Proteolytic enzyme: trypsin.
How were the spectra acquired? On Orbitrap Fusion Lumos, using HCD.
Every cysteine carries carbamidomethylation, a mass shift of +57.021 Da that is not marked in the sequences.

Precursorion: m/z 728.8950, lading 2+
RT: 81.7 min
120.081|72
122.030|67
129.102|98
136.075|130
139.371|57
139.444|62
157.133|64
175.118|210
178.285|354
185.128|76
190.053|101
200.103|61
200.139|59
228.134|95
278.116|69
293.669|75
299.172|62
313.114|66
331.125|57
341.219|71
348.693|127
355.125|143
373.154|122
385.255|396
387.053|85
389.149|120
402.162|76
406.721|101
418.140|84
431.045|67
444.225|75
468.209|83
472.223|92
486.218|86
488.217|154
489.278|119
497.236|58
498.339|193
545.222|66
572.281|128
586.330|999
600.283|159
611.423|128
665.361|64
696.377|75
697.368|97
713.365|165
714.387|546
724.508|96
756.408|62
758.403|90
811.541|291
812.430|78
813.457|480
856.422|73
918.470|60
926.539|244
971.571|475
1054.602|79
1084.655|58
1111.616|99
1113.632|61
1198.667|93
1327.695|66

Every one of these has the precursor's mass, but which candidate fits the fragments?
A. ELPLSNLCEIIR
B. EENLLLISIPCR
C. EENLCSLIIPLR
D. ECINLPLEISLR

Answer: C (EENLCSLIIPLR). Count of matched b and y ions: 1 for A, 4 for B, 9 for C and 1 for D.

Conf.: near certain, 99%
Assignments:
y(1) 175.118
y(3) 385.255
y(4) 498.339
y(5) 611.423
y(6) 724.508
y(7) 811.541
y(8) 971.571
y(9) 1084.655
b(4) 486.218
b(3)-H2O 355.125
b(4)-H2O 468.209